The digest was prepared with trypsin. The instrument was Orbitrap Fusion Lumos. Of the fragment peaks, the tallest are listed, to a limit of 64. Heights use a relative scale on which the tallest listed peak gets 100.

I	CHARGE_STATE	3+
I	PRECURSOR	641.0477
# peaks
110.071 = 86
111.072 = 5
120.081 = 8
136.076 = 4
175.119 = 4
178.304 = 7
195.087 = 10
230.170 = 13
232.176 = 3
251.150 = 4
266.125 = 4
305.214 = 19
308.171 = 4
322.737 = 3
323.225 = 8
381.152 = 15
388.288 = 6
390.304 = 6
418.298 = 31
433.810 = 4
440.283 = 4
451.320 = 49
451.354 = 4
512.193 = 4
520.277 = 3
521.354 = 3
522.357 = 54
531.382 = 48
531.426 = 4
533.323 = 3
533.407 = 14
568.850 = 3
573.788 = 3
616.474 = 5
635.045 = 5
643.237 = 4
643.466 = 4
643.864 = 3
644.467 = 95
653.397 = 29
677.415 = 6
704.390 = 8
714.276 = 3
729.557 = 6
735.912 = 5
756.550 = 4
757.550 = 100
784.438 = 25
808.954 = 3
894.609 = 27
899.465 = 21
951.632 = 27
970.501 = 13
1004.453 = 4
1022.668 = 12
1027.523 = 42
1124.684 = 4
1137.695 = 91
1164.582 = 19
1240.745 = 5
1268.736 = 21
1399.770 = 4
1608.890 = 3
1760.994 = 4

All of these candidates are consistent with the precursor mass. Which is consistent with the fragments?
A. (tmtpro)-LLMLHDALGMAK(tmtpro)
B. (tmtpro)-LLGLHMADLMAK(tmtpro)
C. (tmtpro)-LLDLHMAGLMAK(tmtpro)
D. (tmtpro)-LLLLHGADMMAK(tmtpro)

Option D, (tmtpro)-LLLLHGADMMAK(tmtpro). For the b and y ions, the match counts are 8 for A, 8 for B, 8 for C and 19 for D.

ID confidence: 0.99
Marked peaks: 110.07 imm. H, 195.09 internal-HG, 251.15 internal-LH, 266.13 internal-HGA, 305.21 cleaved tag, 308.17 internal-LHG, 381.15 internal-HGAD, 390.30 a(1), 418.30 b(1), 451.32 y(1), 522.36 y(2), 531.38 b(2), 573.79 y(8)-H2O^2, 616.47 a(3), 635.05 p-H2O^3, 644.47 b(3), 653.40 y(3), 729.56 a(4), 735.91 b(11)^2, 757.55 b(4), 784.44 y(4), 894.61 b(5), 899.47 y(5), 951.63 b(6), 970.50 y(6), 1022.67 b(7), 1027.52 y(7), 1137.70 b(8), 1164.58 y(8), 1240.75 a(9), 1268.74 b(9), 1399.77 b(10)